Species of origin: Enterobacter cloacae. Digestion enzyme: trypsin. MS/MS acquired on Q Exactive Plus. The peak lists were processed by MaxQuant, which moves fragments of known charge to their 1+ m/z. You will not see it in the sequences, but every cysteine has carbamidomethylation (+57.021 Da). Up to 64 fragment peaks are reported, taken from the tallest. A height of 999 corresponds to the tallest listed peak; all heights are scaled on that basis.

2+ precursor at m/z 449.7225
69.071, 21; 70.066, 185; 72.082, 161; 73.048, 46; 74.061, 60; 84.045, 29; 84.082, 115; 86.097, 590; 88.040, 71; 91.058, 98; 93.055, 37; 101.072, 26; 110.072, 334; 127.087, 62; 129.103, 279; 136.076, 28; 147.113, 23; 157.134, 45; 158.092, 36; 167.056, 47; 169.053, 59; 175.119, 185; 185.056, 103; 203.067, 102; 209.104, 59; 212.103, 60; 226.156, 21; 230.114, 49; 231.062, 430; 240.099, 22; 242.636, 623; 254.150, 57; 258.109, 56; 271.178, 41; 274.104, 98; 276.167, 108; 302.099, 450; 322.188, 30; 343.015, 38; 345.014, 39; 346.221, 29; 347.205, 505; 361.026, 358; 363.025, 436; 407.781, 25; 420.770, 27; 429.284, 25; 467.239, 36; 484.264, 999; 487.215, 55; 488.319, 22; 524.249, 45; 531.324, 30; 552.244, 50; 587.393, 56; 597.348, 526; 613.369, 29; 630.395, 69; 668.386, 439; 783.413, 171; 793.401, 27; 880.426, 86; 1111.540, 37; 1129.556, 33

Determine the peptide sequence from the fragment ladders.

The precursor ion (m/z 449.7225, charge 2+) has a neutral mass of 897.430 Da.

Start at 19.018 (water plus a proton) and follow the y series from the C-terminus:
y1 175.119: +156.101 = R
y2 276.167: +101.048 = T
y3 347.205: +71.038 = A
y4 484.264: +137.059 = H
y5 597.348: +113.084 = L/I
y6 668.386: +71.038 = A
y7 783.413: +115.027 = D
Remaining mass between the last y ion and MH+: 115.02 = D

From a start of one proton (1.007), the b ions read from the N-terminal end:
b2 231.062: +230.055 = a mass that would fit D + D
b3 302.099: +71.037 = A
b5 552.244: +250.145 = tentatively H + L/I, order unknown
Beyond the last b ion, up to the whole peptide (MH+, less water): 328.18 = a gap of unknown composition

The peptide in the match is DDALHATR, at 897.430 Da by calculation. The masses do not tell L from I, so that choice is not read from the ladders.

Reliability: 99%
Ion assignments: imm T = 74.061, imm L/I = 86.097, a1 = 88.040, imm H = 110.072, y1-NH3 = 158.092, y1 = 175.119, a2 = 203.067, int(HA) = 209.104, b2 = 231.062, y4++ = 242.636, a3 = 274.104, y2 = 276.167, b3 = 302.099, int(ALH) = 322.188, y3 = 347.205, y4-NH3 = 467.239, y4 = 484.264, a5 = 524.249, b5 = 552.244, y5 = 597.348, y6 = 668.386, y7 = 783.413